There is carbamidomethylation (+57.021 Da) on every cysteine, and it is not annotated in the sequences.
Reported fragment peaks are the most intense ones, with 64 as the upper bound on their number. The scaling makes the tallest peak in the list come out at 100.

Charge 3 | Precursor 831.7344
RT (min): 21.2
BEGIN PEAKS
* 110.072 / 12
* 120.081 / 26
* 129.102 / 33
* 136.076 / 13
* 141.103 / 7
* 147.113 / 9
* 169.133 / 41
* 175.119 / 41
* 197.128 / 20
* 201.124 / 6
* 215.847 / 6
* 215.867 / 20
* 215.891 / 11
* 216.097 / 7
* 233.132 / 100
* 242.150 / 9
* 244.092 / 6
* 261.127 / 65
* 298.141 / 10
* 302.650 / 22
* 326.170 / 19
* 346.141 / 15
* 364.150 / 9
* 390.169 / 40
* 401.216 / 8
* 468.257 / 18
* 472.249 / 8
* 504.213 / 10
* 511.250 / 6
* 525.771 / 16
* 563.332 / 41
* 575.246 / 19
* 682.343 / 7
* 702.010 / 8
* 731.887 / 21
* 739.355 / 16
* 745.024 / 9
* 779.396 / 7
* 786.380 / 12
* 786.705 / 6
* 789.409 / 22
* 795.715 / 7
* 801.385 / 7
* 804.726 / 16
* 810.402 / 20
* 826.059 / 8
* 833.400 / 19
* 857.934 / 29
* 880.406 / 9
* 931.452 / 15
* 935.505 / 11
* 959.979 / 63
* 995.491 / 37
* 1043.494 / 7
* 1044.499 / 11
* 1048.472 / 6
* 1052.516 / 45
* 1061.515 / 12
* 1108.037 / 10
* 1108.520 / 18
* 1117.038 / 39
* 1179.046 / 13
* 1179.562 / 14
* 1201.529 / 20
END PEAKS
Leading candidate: M[Oxidation]LENAGFHDVIAEDRTDQFLR - very strong, 99%
Chemical formula: C107H165N31O36S
Theoretical neutral mass: 2492.1754 Da
Precursor error: +2.4 ppm
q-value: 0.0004
Protein: phosphoethanolamine N-methyltransferase (LOC100841832, I1HGU5)
Position in protein: 428-448
Neutral mass: 2492.181 Da
Order not fixed by the main ion series: M1-L2, I11-A12, T16-D17, Q18-L20
Fragment ions: 110.072 Imm-H, 120.081 Imm-F, 175.119 y1, 197.128 b2-CH4SO, 216.097 int. EN-CO, 233.132 a2, 244.092 int. EN, 261.127 b2, 326.170 b3-CH4SO, 390.169 b3, 468.257 y7^2, 504.213 b4, 511.250 b5-CH4SO, 525.771 y8^2, 563.332 y4, 575.246 b5, 682.343 y11^2, 702.010 y18^3, 731.887 y12^2, 745.024 y19^3, 779.396 y6, 789.409 y13^2, 810.402 precursor-CH4SO^3, 826.059 precursor-NH3^3, 857.934 y14^2, 931.452 y15^2, 935.505 y7, 959.979 y16^2, 995.491 y17^2, 1052.516 y18^2, 1108.037 y19-H2O^2, 1108.520 y19-NH3^2, 1117.038 y19^2, 1179.562 y9

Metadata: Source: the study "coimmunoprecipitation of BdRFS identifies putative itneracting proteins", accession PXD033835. Derived from Brachypodium distachyon. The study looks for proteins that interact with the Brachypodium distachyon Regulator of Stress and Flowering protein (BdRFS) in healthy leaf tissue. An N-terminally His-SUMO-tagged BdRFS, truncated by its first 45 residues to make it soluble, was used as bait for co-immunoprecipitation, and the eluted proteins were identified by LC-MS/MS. Sample details: material: leaf; health: healthy; extract: co-immunoprecipitation eluate, in-gel trypsin digest. Digest: trypsin. MS instrument: Q Exactive HF | fragmentation: HCD.